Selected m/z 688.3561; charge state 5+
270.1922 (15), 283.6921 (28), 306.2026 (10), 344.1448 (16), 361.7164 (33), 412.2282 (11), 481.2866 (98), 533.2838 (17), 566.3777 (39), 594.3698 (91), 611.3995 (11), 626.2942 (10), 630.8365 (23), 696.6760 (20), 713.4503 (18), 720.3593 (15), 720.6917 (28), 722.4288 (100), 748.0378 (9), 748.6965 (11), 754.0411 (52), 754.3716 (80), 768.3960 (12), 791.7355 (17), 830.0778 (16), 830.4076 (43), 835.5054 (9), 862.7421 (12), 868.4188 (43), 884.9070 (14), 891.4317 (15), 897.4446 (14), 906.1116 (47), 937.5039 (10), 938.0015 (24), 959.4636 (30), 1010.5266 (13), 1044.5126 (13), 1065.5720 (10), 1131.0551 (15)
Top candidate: IRPNIQLDDITAGIHNNYELHLEQVEQHK [firm, 99%]
PTMs: none; Elemental formula: C150H237N45O48; Precursor mass error: -1.4 ppm; Share of listed intensity explained: 83%; Bond coverage: 16 of 28; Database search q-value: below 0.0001; Observed mass: 3436.744 Da; Residues whose order the peaks leave open: I1-R2, P3-N4, G13-I14, H15-E19, L20-H21, Q24-E26, Q27-K29
Peak identities:
  412.2282 y3
  768.3960 y6
  897.4446 y7
  1010.5266 y8
  630.8365 y10^2+
  959.4636 y15^2+
  1044.5126 y17^2+
  696.6760 y17^3+
  720.3593 y18^3+
  754.0411 y19^3+
  791.7355 y20^3+
  830.0778 y21^3+
  868.4188 y22^3+
  906.1116 y23^3+
  270.1922 b2
  481.2866 b4
  594.3698 b5
  722.4288 b6
  361.7164 b6^2+
  835.5054 b7
  1065.5720 b9
  533.2838 b9^2+
  566.3777 a5
  344.1448 int LDD
  720.6917 y18^3+ M+1
  754.3716 y19^3+ M+1
  830.4076 y21^3+ M+1

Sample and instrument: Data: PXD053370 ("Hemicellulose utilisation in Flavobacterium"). The biological source of the sample is Flavobacterium sp. F52. Proteolysis was carried out with trypsin. Run on Orbitrap Fusion.